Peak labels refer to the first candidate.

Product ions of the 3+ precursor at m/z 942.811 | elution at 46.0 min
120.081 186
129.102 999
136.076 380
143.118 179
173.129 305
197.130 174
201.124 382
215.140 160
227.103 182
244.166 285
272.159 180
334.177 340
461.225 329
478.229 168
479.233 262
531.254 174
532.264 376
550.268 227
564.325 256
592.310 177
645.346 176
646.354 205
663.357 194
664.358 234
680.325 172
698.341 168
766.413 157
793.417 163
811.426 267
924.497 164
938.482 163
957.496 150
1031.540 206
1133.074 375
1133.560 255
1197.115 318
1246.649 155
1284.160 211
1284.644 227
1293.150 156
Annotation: none made
Leading candidate: not identified
Precursor neutral mass: 2825.411 Da

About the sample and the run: Species in the dataset: Nitratidesulfovibrio vulgaris str. Hildenborough and Methanococcus maripaludis S2. The sample: treatment: monoculture; material: whole cells; medium: CCMA medium, anaerobic, 37 °C; time: stationary phase. Digestion of the proteins employed trypsin. Fragmentation was carried out by HCD, with Orbitrap Exploris 480 as the instrument.